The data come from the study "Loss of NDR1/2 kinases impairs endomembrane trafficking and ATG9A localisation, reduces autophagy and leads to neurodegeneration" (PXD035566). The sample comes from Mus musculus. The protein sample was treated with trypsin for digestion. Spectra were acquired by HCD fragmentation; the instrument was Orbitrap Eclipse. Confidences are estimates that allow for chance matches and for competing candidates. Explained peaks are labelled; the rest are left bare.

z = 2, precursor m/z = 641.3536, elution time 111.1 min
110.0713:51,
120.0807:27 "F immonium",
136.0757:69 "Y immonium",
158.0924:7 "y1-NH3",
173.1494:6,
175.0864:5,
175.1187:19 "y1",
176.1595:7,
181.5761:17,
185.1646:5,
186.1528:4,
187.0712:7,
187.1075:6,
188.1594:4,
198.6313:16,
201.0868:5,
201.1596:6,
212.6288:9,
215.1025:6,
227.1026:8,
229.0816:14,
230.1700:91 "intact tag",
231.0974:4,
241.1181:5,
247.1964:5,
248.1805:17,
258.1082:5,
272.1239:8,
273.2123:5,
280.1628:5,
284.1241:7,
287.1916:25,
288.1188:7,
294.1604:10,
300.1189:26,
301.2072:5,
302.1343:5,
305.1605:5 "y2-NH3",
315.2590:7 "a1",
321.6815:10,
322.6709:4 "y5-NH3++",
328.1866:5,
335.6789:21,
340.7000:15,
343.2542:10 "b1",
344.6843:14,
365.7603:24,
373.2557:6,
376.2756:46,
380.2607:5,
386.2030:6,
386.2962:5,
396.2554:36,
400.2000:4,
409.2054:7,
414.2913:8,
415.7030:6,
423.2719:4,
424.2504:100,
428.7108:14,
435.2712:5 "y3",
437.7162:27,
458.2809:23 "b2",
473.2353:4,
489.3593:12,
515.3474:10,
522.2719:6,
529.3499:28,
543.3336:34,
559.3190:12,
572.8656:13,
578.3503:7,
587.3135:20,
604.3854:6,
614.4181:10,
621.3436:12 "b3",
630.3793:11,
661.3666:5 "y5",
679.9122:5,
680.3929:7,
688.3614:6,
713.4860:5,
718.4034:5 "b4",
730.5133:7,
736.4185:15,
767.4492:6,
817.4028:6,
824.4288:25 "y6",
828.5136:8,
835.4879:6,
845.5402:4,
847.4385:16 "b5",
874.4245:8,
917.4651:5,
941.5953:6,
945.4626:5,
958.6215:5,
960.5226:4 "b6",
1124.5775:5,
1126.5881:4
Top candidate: [TMT6plex]-LDYPEIFR
Confidence in the match: confident, 99%
Mods: a TMT 6/10/11-plex tag on the N-terminus
Elemental formula: C58[13C]4H93N12[15N]O16
Monoisotopic mass: 1280.6968 Da
Precursor mass error: -3.2 ppm
Bond coverage: 7 of 7
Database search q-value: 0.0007
Measured neutral mass: 1280.693 Da
Residues the ladder does not order: none